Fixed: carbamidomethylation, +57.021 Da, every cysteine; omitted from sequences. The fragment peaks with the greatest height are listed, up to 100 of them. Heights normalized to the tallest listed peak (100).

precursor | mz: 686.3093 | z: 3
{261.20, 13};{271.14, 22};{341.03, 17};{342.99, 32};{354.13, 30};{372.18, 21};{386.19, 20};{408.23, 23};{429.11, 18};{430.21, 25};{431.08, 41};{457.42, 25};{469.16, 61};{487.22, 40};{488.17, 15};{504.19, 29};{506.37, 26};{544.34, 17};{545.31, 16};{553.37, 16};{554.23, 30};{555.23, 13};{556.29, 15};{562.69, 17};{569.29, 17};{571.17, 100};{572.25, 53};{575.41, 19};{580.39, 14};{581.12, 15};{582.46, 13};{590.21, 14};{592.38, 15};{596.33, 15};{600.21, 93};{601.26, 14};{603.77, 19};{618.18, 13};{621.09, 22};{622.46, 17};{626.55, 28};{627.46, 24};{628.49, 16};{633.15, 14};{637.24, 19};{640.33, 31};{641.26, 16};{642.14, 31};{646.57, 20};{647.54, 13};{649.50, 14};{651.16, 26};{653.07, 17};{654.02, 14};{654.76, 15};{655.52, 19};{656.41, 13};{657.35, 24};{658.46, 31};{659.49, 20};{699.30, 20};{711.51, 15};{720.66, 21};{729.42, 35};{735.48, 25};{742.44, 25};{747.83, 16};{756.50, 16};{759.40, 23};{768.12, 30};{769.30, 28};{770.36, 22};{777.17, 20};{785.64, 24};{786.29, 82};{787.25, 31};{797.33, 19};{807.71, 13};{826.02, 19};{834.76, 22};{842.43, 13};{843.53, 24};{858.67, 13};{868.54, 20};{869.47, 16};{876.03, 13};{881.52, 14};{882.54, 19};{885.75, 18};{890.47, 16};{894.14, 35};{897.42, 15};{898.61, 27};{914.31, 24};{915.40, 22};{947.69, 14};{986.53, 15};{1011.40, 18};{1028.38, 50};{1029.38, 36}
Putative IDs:
- [Formyl]-ELTDISTQLNQSQYM[Oxidation]NQ - strong, 90%
Chemical formula: C84H133N23O35S | Calculated monoisotopic mass: 2055.9055 Da | Share of listed intensity explained: 27% | Cleavages seen: 9 of 16 | From protein: RNA helicase (TCDM_04204, V5B1V6) | Protein's organism: Trypanosoma cruzi | Measured neutral mass: 2055.906 Da | Stretches of unproven order: E1-L2, S6-L9, Y14-Q17
Ions assigned: 571.17 = y4 | 699.30 = y5 | 786.29 = y6 | 914.31 = y7 | 1028.38 = y8 | 271.14 = b2 | 372.18 = b3 | 487.22 = b4 | 600.21 = b5 | 354.13 = b3-H2O | 469.16 = b4-H2O | 488.17 = b4 isotope | 601.26 = b5 isotope | 787.25 = y6 isotope | 1029.38 = y8 isotope

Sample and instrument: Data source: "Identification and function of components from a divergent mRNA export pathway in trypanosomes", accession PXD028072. The biological source of the sample is Trypanosoma cruzi Dm28c. Experimental condition: strain: Dm28c; treatment: pull-down bait TcSub2. Digest: trypsin. Instrument: LTQ Orbitrap XL ETD. Fragment masses are of low resolution, good to about 0.5 m/z.